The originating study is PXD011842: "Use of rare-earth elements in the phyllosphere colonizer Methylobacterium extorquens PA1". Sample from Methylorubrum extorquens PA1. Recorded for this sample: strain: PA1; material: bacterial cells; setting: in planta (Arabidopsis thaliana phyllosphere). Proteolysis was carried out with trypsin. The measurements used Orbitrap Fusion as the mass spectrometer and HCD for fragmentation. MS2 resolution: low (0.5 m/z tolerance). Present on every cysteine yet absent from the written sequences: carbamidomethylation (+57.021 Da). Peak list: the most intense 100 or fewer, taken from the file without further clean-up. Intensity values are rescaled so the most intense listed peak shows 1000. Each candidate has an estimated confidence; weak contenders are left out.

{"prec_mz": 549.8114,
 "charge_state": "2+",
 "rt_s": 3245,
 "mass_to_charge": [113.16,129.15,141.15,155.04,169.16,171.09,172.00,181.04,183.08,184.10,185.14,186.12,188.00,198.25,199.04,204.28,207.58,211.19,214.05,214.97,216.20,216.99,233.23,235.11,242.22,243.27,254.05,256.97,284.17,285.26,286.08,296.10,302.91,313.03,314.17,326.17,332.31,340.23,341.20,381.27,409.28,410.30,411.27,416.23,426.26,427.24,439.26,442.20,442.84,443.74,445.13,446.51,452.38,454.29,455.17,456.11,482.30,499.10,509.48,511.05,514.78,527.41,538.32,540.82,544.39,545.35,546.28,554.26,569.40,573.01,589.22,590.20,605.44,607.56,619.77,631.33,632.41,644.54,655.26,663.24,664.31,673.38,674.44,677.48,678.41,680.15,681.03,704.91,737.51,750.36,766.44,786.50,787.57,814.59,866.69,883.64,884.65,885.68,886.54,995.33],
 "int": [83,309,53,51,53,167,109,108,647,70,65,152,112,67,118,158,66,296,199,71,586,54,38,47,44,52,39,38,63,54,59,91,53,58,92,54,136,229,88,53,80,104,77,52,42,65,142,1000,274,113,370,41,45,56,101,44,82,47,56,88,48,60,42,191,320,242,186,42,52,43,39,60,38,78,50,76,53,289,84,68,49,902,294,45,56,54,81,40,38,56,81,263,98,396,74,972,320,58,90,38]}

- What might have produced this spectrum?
  TNPIEVLQGK
Assignment confidence: 99%
Also possible: none close

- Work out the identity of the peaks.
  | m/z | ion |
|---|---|
| 129.15 | y1-H2O+ |
| 186.12 | y2-H2O+ |
| 188.00 | a2+ |
| 198.25 | b2-H2O+ |
| 199.04 | b2-NH3+ |
| 204.28 | y2+ |
| 216.20 | b2+ |
| 296.10 | b3-NH3+ |
| 314.17 | y3-H2O+ |
| 332.31 | y3+ |
| 409.28 | b4-NH3+ |
| 426.26 | b4+ |
| 442.20 | y8++ |
| 445.13 | y4+ |
| 538.32 | b5-NH3+ |
| 540.82 | parent-H2O++ |
| 544.39 | y5+ |
| 673.38 | y6+ |
| 674.44 | y6+ 13C |
| 786.50 | y7+ |
| 787.57 | y7+ 13C |
| 883.64 | y8+ |
| 884.65 | y8+ 13C |